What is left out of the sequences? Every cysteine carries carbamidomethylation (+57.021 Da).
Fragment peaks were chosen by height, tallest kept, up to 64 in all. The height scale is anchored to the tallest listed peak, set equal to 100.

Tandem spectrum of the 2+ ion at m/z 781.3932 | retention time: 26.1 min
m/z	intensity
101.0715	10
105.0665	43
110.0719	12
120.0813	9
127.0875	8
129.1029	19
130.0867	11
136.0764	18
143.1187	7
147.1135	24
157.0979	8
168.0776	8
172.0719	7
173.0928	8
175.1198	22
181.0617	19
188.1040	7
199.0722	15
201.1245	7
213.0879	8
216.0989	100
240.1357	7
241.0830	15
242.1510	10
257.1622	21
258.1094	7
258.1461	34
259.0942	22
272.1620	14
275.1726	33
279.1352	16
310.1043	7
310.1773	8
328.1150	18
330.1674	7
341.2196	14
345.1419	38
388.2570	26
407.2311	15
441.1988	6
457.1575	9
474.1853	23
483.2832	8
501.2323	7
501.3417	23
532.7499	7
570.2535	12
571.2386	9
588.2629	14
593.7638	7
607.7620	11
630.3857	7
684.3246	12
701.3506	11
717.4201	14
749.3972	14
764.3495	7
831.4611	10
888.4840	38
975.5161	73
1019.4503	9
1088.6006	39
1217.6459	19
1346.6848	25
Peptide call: SQEELSGNSELIQK
Confidence in the match: 0.99
Modified residues: none
Calculated monoisotopic mass: 1560.7631 Da
Precursor error: +5.6 ppm
From protein: Protein NDRG2 (NDRG2, Q9UN36)
Annotation: 147.1135 y1, 275.1726 y2, 388.2570 y3, 501.3417 y4, 630.3857 y5, 717.4201 y6, 831.4611 y7, 888.4840 y8, 975.5161 y9, 1088.6006 y10, 1217.6459 y11, 1346.6848 y12, 216.0989 b2, 345.1419 b3, 474.1853 b4, 129.1029 y1-H2O, 130.0867 y1-NH3, 257.1622 y2-H2O, 258.1461 y2-NH3, 407.2311 y7-H2O++, 199.0722 b2-NH3, 328.1150 b3-NH3, 457.1575 b4-NH3, 188.1040 a2, 172.0719 int GN, 201.1245 int LS, 241.0830 int EE-H2O, 242.1510 int IQ, 258.1094 int QE, 259.0942 int EE, 330.1674 int ELS, 101.0715 immonium Q

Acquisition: This one is from Homo sapiens. Recorded for this sample: clinical group: histologically normal; time: adult; material: liver; extract: basic reversed-phase peptide fractionation; method: basic reversed-phase fractionation, LTQ Orbitrap Velos; fraction: 05. The data were collected using HCD fragmentation.